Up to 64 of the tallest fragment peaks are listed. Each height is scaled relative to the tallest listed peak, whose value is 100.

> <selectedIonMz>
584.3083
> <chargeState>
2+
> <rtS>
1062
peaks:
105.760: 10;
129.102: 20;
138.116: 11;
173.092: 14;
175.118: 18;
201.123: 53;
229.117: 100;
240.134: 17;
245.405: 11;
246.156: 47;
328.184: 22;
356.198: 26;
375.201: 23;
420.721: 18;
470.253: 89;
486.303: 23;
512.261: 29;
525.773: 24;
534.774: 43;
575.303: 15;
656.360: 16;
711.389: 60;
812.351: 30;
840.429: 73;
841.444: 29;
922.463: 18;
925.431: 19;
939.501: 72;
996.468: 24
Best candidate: VEVEKAHEAR (confidence 99%)
Modifications: none
Formula: C49H82N16O17
Precursor mass error: -2.0 ppm
Bond coverage: 8 of 9
Marked peaks: 175.118 y1 | 201.123 a2 | 229.117 b2 | 246.156 y2 | 328.184 b3 | 356.198 y6 2+ | 375.201 y3 | 420.721 y7 2+ | 470.253 y8 2+ | 512.261 y4 | 525.773 y9-H2O 2+ | 534.774 y9 2+ | 575.303 p-H2O 2+ | 656.360 b6 | 711.389 y6 | 840.429 y7 | 922.463 b8 | 939.501 y8

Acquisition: Species sampled: Eubacterium maltosivorans. Sample details: material: cells; medium: basal medium with 2.5 g/L peptone and 2.5 g/L yeast extract; treatment: carnitine; dose: 20 mM; time: late exponential phase. Proteins were subjected to digestion with trypsin. Data were collected with HCD fragmentation on Orbitrap Exploris 480.